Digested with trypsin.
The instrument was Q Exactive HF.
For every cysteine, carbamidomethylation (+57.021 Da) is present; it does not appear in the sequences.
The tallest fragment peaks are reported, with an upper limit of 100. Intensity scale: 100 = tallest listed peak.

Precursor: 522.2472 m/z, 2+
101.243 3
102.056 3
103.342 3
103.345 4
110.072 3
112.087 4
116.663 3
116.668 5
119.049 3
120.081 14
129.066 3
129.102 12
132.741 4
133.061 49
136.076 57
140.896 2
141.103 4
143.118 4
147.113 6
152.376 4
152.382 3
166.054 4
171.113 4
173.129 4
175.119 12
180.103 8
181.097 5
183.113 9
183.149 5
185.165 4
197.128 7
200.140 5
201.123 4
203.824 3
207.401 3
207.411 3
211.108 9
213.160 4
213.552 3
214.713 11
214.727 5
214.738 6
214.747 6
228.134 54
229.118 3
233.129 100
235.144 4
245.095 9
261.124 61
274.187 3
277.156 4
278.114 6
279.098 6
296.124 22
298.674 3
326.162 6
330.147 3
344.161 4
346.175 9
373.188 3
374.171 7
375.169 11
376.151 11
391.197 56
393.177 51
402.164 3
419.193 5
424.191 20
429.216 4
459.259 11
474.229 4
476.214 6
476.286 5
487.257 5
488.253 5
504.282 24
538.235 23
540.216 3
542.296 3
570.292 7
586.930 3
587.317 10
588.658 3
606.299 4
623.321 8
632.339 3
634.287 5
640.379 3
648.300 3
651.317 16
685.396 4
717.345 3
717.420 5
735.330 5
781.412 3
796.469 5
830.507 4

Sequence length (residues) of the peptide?
8 residues in total.

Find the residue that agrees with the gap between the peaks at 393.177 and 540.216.
The residue mass of methionine (M) with oxidation is 147.035, which matches the gap of 147.039.

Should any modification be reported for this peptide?
Yes, it has oxidation on M5.

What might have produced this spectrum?
LNYLM(+15.99)PYN, secure

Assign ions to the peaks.
y1: 133.06
y2: 296.12
y3: 393.18
y4: 540.22
b2: 228.13
b3: 391.20
b4: 504.28
b5: 651.32
y2-H2O: 278.11
y2-NH3: 279.10
y3-H2O: 375.17
y3-NH3: 376.15
y4-CH4SO: 476.21
b2-NH3: 211.11
b3-H2O: 373.19
b3-NH3: 374.17
b4-NH3: 487.26
b5-CH4SO: 587.32
b5-NH3: 634.29
a2: 200.14
a4: 476.29
a5: 623.32
int. YLM(+15.99): 424.19
int. NYLM(+15.99): 538.24
imm(Y): 136.08